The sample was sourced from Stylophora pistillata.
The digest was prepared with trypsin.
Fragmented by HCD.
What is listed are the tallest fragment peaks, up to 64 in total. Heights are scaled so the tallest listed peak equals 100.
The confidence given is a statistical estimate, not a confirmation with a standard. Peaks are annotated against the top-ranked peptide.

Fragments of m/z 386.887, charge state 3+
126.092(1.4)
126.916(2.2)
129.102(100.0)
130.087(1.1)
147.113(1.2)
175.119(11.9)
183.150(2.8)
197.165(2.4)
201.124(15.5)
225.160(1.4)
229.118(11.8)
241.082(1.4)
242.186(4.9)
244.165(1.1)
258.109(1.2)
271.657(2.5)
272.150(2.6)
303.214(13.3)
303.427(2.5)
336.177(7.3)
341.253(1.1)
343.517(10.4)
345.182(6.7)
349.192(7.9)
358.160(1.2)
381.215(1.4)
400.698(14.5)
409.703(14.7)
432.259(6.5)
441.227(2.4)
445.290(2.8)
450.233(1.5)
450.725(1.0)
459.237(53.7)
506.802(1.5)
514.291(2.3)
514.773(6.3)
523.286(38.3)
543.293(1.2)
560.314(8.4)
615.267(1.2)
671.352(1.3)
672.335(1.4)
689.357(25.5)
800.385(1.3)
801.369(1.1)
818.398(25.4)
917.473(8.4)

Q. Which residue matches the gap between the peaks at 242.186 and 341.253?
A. The distance between the peaks is 99.067, which fits the residue mass of valine (V), 99.068.

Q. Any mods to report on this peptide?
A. No, nothing to report.

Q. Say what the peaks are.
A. [(175.119, "y1 +R"), (303.214, "y2 +K"), (432.259, "y3 +E"), (560.314, "y4 +Q"), (689.357, "y5 +E"), (345.182, "y5++"), (818.398, "y6 +E"), (409.703, "y6++"), (917.473, "y7 +V"), (459.237, "y7++"), (523.286, "y8++ +K"), (349.192, "y8+++"), (242.186, "b2 +LK"), (341.253, "b3 +V"), (543.293, "y4-NH3"), (271.657, "y4-H2O++"), (272.150, "y4-NH3++"), (671.352, "y5-H2O"), (672.335, "y5-NH3"), (336.177, "y5-H2O++"), (800.385, "y6-H2O"), (801.369, "y6-NH3"), (400.698, "y6-H2O++"), (450.233, "y7-H2O++"), (450.725, "y7-NH3++"), (514.773, "y8-NH3++"), (225.160, "b2-NH3"), (381.215, "precursor-NH3+++"), (201.124, "internal-VE-CO"), (229.118, "internal-VE"), (258.109, "internal-EQ"), (358.160, "internal-VEE")]

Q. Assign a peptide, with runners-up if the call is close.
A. LKVEEQEKR
Confidence: 0.99